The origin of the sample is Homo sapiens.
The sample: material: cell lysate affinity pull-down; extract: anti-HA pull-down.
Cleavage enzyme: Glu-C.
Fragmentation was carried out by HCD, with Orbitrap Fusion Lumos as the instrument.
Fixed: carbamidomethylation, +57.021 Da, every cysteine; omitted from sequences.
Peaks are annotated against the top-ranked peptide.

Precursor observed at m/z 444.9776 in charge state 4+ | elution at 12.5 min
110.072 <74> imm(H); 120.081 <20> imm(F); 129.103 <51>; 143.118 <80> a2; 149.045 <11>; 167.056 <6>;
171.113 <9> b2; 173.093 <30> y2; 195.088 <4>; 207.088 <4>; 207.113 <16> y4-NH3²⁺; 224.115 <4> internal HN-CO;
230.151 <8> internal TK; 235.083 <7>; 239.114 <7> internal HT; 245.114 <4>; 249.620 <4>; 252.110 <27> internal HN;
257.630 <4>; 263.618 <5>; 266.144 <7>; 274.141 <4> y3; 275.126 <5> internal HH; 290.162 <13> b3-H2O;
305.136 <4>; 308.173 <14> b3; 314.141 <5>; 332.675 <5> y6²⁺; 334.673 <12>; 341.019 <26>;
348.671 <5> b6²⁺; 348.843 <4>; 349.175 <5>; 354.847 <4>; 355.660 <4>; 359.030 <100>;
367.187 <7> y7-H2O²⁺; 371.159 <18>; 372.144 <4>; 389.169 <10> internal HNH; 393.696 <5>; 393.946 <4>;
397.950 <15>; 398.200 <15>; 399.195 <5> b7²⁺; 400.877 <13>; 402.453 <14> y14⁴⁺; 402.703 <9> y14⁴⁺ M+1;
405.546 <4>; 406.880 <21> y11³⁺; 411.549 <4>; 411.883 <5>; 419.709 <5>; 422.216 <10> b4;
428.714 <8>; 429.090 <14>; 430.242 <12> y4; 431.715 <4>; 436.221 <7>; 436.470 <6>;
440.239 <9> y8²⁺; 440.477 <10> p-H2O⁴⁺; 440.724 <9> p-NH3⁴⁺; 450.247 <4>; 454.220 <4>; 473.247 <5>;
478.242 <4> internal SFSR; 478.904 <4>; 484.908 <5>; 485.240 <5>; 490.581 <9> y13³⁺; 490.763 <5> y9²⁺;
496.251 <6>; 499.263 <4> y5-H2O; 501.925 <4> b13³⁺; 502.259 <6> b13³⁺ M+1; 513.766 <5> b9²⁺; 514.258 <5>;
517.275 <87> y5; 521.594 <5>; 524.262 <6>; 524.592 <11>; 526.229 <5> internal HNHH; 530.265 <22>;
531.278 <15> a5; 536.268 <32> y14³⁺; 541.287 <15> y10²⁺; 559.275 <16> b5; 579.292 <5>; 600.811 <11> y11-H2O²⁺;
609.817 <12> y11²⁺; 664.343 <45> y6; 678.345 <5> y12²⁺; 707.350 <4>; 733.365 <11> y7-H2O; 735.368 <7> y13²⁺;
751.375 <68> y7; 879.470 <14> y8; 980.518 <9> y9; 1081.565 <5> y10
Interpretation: GLHNHHTTKSFSRTPG (high, 99%)
Modifications: none
Calculated mass: 1775.8816 Da
Precursor mass error: -0.2 ppm
Explained intensity: 63%
Bonds covered: 13 of 15
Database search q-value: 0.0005